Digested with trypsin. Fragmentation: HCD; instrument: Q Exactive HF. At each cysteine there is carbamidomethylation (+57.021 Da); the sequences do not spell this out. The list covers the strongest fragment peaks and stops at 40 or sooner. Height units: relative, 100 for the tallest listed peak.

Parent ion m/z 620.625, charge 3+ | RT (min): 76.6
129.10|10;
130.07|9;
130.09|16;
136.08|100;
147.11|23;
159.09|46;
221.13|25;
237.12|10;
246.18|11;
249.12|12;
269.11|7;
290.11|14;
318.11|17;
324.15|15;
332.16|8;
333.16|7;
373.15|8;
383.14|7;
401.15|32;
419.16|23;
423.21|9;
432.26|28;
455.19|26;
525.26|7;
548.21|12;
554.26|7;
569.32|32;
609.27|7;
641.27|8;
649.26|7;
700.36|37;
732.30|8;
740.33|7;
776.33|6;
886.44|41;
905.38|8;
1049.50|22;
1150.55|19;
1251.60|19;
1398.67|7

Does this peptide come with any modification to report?
Modifications to report: none.

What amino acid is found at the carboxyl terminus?
Lysine, i.e. K.

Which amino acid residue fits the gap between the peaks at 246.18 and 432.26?
With a residue mass of 186.08, tryptophan (W) matches the gap of 186.08.

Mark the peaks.
147.11 y1 +K
246.18 y2 +V
432.26 y3 +W
569.32 y4 +H
700.36 y5 +M
886.44 y6 +W
1049.50 y7 +Y
525.26 y7^2
129.10 y1-H2O
130.09 y1-NH3
609.27 b6-H2O
221.13 int(TF-CO)
249.12 int(TF)
269.11 int(MH)
324.15 int(HW)
332.16 int(FPS)
455.19 int(WMH)
554.26 int(MHWV)
641.27 int(WMHW)
136.08 imm(Y)
159.09 imm(W)

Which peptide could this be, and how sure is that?
ASGYTFPSYWMHWVK (prob. 0.99)

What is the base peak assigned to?
The ion imm(Y) gives the peak at m/z 136.08; it corresponds to the immonium ion of tyrosine.

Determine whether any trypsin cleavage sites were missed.
No.